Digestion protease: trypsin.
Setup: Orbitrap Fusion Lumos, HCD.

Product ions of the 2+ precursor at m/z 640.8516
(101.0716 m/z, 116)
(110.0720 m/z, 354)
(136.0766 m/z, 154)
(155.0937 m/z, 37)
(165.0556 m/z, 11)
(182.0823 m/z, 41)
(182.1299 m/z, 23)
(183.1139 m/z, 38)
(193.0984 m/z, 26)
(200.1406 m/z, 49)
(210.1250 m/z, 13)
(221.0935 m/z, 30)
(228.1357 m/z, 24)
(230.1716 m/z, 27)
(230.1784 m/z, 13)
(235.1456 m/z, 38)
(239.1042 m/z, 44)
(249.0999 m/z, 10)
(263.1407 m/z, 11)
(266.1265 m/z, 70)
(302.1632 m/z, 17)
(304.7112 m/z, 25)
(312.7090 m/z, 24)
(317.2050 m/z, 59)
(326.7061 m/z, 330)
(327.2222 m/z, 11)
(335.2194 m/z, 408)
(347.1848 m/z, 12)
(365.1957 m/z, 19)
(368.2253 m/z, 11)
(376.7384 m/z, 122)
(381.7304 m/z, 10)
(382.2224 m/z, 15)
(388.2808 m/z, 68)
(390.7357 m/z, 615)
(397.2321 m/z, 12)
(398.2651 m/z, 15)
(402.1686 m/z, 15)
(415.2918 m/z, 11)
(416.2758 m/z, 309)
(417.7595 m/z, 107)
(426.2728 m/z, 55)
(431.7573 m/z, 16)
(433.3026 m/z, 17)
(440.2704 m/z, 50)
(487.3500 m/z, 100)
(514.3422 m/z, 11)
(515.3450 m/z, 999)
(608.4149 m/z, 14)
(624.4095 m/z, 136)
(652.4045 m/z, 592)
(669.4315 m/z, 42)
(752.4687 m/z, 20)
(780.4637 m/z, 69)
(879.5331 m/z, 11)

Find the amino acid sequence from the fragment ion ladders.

Precursor neutral mass is 1279.689 Da (m/z 640.8516, charge state 2+).

Here is the y series, read from the C-terminus and starting from water plus a proton (19.018):
y1 182.0823: +163.0645 = Y
y2 239.1042: +57.0219 = G
y3 402.1686: +163.0644 = Y
The gap from the last y ion to the whole peptide (MH+) is 878.53, which corresponds to unidentified residues

With a proton (1.007) as the starting point, the b ladder from the N-terminus reads:
b1 317.2050: +316.1977 = S with the terminal +229.16
b2 416.2758: +99.0708 = V
b3 515.3450: +99.0692 = V
b4 652.4045: +137.0595 = H
b5 780.4637: +128.0592 = Q
b6 879.5331: +99.0694 = V
From the end of the b ladder to the whole peptide (MH+, less water): 383.15 = unidentified residues

We match the spectrum to (+229.16)-SVVHQVYGY, calculated mass 1279.676 Da.

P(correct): 99%
Fragment ions:
| m/z | ion |
|---|---|
| 101.0716 | imm(Q) |
| 110.0720 | imm(H) |
| 136.0766 | imm(Y) |
| 182.0823 | y1 |
| 200.1406 | internal QV-28 |
| 221.0935 | y2-18 |
| 228.1357 | internal QV |
| 230.1716 | tag ion |
| 235.1456 | internal VY-28 |
| 239.1042 | y2 |
| 263.1407 | internal VY |
| 266.1265 | internal HQ |
| 317.2050 | b1 |
| 326.7061 | b4(2+) |
| 365.1957 | internal VHQ |
| 381.7304 | b5-18(2+) |
| 382.2224 | b5-17(2+) |
| 388.2808 | a2 |
| 390.7357 | b5(2+) |
| 398.2651 | b2-18 |
| 402.1686 | y3 |
| 416.2758 | b2 |
| 431.7573 | b6-17(2+) |
| 440.2704 | b6(2+) |
| 487.3500 | a3 |
| 515.3450 | b3 |
| 624.4095 | a4 |
| 652.4045 | b4 |
| 752.4687 | a5 |
| 780.4637 | b5 |
| 879.5331 | b6 |